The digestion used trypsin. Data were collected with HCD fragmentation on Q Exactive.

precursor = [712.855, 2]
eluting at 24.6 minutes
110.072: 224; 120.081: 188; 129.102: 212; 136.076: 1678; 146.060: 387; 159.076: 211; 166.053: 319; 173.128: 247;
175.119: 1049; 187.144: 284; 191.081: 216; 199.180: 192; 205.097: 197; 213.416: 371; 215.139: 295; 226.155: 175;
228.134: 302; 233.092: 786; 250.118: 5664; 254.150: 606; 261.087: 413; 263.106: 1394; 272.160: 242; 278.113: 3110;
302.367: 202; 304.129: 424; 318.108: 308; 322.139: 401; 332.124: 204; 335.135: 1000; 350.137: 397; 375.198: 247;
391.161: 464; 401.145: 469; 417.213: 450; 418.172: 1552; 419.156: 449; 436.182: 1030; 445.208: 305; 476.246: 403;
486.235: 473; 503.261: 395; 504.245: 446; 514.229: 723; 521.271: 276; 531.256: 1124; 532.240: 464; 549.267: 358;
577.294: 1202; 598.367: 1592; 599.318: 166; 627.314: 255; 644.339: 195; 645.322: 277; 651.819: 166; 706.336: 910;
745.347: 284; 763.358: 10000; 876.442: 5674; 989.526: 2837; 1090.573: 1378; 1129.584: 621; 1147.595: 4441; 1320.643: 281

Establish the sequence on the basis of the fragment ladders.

Neutral mass 1423.695 Da (precursor m/z 712.855, 2+).

y series, C-terminal residue first, counted from water plus a proton (19.018):
y1 175.119: +156.101 = R
y3 375.198: +200.079 = maybe A + E; order not shown
y4 476.246: +101.048 = T
y5 577.294: +101.048 = T
y6 706.336: +129.042 = E
y7 763.358: +57.022 = G
y8 876.442: +113.084 = L/I
y9 989.526: +113.084 = L/I
y10 1090.573: +101.047 = T
y11 1147.595: +57.022 = G
Whole peptide (MH+) minus the last y ion: 277.11 = maybe N + Y; order not shown

b series, reading in from the N-terminus, initial value a proton (1.007):
b2 278.113: +277.106 = maybe N + Y; order not shown
b3 335.135: +57.022 = G
b4 436.182: +101.047 = T
b5 549.267: +113.085 = L/I

Partial sequence: (277.106 Da)GTLLGETT(200.079 Da)R. Mass does not tell L from I, so L stands for either.

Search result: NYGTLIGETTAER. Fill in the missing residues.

NY accounts for the 277.106 gap (calc. 277.106).
AE accounts for the 200.079 gap (calc. 200.080).
Peptide mass: 1423.694 Da (calculated).

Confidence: confident, 99%
Labelled peaks:
* 136.076 = imm. Y
* 159.076 = GT internal
* 175.119 = y1
* 187.144 = TL-CO internal
* 215.139 = TL internal
* 250.118 = a2
* 254.150 = GTL-H2O internal
* 261.087 = b2-NH3
* 272.160 = GTL internal
* 278.113 = b2
* 304.129 = YGT-H2O internal
* 318.108 = b3-NH3
* 322.139 = YGT internal
* 335.135 = b3
* 375.198 = y3
* 418.172 = b4-H2O
* 419.156 = b4-NH3
* 436.182 = b4
* 476.246 = y4
* 521.271 = a5
* 531.256 = b5-H2O
* 532.240 = b5-NH3
* 549.267 = b5
* 577.294 = y5
* 644.339 = b6-H2O
* 645.322 = b6-NH3
* 706.336 = y6
* 745.347 = y7-H2O
* 763.358 = y7
* 876.442 = y8
* 989.526 = y9
* 1090.573 = y10
* 1129.584 = y11-H2O
* 1147.595 = y11